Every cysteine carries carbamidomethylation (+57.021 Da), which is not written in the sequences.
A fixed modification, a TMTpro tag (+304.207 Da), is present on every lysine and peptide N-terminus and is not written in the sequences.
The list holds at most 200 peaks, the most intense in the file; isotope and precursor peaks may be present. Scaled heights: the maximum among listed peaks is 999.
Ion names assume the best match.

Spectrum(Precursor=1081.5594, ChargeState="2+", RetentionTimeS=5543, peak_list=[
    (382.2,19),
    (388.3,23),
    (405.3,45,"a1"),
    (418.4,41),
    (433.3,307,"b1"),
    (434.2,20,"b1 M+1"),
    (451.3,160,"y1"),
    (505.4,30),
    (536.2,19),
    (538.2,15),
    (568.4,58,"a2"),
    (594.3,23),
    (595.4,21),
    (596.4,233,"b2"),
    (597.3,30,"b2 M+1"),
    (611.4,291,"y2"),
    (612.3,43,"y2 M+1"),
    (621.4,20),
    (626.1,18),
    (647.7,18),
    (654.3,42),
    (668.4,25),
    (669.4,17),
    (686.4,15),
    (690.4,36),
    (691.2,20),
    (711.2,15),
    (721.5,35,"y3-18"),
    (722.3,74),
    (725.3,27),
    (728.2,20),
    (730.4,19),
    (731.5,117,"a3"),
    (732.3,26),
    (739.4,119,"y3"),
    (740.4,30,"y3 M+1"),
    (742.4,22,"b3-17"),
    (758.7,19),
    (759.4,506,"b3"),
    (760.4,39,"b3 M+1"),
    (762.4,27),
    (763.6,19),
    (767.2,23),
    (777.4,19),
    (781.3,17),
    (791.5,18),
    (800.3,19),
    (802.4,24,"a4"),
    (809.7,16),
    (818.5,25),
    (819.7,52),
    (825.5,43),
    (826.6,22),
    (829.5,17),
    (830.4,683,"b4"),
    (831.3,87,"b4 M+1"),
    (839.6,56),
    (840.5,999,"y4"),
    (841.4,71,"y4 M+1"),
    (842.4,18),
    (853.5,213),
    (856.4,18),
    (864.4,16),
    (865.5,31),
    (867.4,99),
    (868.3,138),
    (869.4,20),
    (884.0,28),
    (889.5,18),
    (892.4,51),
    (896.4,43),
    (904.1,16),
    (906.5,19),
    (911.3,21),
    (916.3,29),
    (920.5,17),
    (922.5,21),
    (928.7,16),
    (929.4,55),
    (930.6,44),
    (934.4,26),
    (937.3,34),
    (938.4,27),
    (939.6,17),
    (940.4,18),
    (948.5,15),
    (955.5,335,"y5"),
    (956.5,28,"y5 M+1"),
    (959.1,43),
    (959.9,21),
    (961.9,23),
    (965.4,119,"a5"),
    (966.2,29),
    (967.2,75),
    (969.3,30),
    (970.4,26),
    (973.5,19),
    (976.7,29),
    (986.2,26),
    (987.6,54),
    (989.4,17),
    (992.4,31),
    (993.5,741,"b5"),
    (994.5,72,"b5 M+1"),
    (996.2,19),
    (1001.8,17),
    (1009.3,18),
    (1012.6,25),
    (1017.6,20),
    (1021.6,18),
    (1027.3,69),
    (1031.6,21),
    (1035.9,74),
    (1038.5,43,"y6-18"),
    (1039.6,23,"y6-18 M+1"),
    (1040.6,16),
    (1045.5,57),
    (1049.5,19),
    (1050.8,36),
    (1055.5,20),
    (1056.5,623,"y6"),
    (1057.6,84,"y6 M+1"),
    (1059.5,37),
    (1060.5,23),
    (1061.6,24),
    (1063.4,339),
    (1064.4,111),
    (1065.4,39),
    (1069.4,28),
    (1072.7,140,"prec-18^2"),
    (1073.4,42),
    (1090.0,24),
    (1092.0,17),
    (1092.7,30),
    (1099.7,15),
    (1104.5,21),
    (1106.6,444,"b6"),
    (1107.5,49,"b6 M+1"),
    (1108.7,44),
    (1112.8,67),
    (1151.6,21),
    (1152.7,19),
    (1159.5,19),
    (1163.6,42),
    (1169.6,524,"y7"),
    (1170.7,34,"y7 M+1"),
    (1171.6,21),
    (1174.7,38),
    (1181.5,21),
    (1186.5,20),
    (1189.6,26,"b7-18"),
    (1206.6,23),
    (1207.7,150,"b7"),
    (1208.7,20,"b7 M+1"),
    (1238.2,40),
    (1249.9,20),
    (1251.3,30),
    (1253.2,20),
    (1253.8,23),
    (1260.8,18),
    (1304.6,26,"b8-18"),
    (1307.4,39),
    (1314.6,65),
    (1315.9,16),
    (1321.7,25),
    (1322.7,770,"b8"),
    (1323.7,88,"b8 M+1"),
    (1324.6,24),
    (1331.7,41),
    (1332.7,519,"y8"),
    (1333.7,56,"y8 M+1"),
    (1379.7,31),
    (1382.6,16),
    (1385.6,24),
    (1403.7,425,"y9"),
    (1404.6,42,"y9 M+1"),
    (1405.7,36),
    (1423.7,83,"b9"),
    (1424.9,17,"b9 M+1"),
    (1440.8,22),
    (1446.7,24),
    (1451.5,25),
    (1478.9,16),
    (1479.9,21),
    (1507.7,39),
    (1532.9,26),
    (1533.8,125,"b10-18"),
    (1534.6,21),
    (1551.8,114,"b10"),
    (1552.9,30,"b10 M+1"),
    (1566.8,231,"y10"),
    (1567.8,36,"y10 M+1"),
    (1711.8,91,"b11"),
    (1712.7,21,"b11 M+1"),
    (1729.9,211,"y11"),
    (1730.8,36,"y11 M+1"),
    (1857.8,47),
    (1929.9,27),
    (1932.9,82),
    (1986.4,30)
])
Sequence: QYYAYLTDTQCK
Certainty: 99%
Chemical formula: C85[13C]14H150N18[15N]4O29S; Calculated mass: 2161.1011 Da; Error: +1.5 ppm; Cleavages seen: 11 of 11; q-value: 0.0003; Measured neutral mass: 2161.104 Da

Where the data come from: Taxon: Rattus norvegicus. Sample details: strain: Sprague Dawley; material: supraoptic nucleus (neuronal cell bodies); group: treatments mixed within TMT plex: control and 48 h water deprivation; fraction: 12. The proteins underwent trypsin digestion. Acquisition: CID on Orbitrap Fusion Lumos. Fragment m/z values are accurate only to about 0.5.